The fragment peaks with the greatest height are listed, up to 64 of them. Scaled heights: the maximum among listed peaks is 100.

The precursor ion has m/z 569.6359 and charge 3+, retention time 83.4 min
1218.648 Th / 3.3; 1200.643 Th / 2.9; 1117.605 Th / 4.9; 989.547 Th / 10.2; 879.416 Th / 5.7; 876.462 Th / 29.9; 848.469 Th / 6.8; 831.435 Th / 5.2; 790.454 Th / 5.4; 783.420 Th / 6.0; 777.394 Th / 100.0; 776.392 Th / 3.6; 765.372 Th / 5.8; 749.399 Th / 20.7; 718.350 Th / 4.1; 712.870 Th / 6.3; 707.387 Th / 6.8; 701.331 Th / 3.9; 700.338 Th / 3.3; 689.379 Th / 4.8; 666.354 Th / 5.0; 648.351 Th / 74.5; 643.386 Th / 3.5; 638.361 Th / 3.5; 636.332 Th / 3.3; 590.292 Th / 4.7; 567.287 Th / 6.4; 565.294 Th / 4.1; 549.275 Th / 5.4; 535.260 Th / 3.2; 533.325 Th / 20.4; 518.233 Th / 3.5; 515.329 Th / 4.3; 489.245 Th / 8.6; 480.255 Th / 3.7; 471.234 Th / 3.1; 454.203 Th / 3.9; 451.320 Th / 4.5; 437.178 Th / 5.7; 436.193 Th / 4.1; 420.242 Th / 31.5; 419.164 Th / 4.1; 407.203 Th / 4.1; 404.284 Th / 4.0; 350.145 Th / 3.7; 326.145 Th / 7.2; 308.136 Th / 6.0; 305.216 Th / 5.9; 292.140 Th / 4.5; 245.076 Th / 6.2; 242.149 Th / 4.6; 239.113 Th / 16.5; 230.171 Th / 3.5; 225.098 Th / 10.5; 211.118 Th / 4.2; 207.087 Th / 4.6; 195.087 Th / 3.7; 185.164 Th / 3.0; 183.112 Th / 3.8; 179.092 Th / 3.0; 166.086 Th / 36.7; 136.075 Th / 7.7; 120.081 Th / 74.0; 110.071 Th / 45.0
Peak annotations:
| m/z | ion |
|---|---|
| 166.09 | y1 |
| 489.25 | y4 |
| 590.29 | y5 |
| 718.35 | y6 |
| 831.44 | y7 |
| 420.24 | b1 |
| 533.33 | b2 |
| 648.35 | b3 |
| 777.39 | b4 |
| 876.46 | b5 |
| 989.55 | b6 |
| 1117.61 | b7 |
| 1218.65 | b8 |
| 471.23 | y4-H2O |
| 700.34 | y6-H2O |
| 701.33 | y6-NH3 |
| 1200.64 | b8-H2O |
| 712.87 | b10-H2O^2 |
| 749.40 | a4 |
| 848.47 | a5 |
| 207.09 | internal-HS-H2O |
| 211.12 | internal-TH-CO |
| 225.10 | internal-HS |
| 239.11 | internal-TH |
| 242.15 | internal-LQ |
| 245.08 | internal-DE |
| 308.14 | internal-THS-H2O |
| 326.15 | internal-THS |
| 454.20 | internal-QTHS |
| 480.26 | internal-LQTH |
| 110.07 | imm. H |
| 120.08 | imm. F |
| 305.22 | whole tag |
Top hit: (tmtpro)-DLDEVLQTHSVF
ID confidence: 99%
Alternatives: none
Theoretical neutral mass: 1705.8848 Da
Precursor error: +0.7 ppm
Backbone bonds with an ion: 9 of 11
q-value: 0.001
Protein match: Ribosome maturation protein SBDS (SBDS, Q9Y3A5)
Protein positions: 46-57
Cleavage: one end was not made by the enzyme
Residues whose order the peaks leave open: H9-V11

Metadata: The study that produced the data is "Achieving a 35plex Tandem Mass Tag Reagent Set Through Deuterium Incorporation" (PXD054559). Organism of origin: Homo sapiens. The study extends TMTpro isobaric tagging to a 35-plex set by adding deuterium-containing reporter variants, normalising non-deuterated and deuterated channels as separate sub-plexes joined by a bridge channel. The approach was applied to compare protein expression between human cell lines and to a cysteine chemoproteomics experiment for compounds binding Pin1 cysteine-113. Sample conditions: material: cells. The peptides come from proteins digested with trypsin. How were the ions fragmented? By HCD.